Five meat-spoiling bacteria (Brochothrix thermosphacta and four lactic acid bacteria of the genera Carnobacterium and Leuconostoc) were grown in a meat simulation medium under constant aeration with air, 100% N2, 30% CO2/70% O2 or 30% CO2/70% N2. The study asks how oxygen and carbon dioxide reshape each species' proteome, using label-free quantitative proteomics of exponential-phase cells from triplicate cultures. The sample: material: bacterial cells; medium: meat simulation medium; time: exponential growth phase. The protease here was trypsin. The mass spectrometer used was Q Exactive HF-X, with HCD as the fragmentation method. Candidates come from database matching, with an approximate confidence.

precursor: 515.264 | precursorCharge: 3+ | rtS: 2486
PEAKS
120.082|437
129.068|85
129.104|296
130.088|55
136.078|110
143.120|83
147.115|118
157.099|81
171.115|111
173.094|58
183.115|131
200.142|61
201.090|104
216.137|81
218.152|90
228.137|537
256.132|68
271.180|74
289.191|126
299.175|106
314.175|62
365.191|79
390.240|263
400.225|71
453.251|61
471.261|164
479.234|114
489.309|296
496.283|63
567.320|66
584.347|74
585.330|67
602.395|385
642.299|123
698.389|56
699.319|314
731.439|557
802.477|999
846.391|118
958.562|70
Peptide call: SKSPALNFGYNSMK
Conf.: confident
Modified residues: none
Molecular formula: C68H106N18O21S
Calculated monoisotopic mass: 1542.7501 Da
Explained intensity: 35%
Bonds covered: 10 of 13
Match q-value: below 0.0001
Observed mass: 1542.770 Da
Residues whose order the peaks leave open: S1-K2, S3-P4, S12-M13
Ions assigned: 120.082 Imm-F; 129.104 y(1)-H2O; 130.088 y(1)-NH3; 136.078 Imm-Y; 147.115 y(1); 216.137 b(2); 256.132 internal SPA; 365.191 y(3); 400.225 b(4); 453.251 b(5)-H2O; 471.261 b(5); 479.234 y(4); 567.320 b(6)-NH3; 584.347 b(6); 642.299 y(5); 698.389 b(7); 699.319 y(6); 846.391 y(7)
Another precursor seems to contribute: AGVAEIVTAAK, charge 2, m/z 515.31; its peaks: 129.068 b(2); 218.152 y(2); 228.137 b(3); 289.191 y(3); 299.175 b(4); 390.240 y(4); 489.309 y(5); 602.395 y(6); 731.439 y(7); 802.477 y(8); 958.562 y(10)